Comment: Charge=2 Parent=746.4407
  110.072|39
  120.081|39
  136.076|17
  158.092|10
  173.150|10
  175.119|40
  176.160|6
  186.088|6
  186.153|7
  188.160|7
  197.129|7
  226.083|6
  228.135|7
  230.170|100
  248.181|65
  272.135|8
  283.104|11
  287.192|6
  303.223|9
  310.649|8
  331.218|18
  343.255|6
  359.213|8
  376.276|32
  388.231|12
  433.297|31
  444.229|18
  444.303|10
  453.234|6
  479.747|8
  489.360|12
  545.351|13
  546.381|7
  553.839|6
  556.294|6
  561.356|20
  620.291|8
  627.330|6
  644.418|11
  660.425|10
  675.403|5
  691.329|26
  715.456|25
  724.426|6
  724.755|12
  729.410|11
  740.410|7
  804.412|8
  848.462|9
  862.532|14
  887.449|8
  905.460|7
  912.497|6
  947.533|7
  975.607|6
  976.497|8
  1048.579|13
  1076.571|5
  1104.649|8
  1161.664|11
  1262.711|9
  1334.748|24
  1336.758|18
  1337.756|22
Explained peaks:
175.119 → y(1) +R
388.231 → y(3) +VN
848.462 → y(7)
947.533 → y(8) +V
1048.579 → y(9) +T
1161.664 → y(10) +L
331.218 → b(1) +[TMT6plex]-T
444.303 → b(2) +L
545.351 → b(3) +T
644.418 → b(4) +V
715.456 → b(5) +A
862.532 → b(6) +F
975.607 → b(7) +L
1104.649 → b(8) +E
158.092 → y(1)-NH3
272.135 → y(2)-NH3
303.223 → a(1)
120.081 → F immonium
230.170 → whole tag
Call: [TMT6plex]-TLTVAFLEVNR, 99%
Chemical formula: C65[13C]4H115N16[15N]O19; Calculated monoisotopic mass: 1490.8660 Da; Precursor mass error: +0.6 ppm; Intensity explained: 39%; Bonds covered: 9 of 10; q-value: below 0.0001; Protein match: Small ribosomal subunit protein bS1 (rpsA, O33698); Protein positions: 159-169; Precursor neutral mass: 1490.867 Da; Order not fixed by the main ion series: V9-N10

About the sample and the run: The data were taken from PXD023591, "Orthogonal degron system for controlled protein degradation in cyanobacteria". Source species: Synechococcus elongatus PCC 7942 = FACHB-805. Digest: trypsin.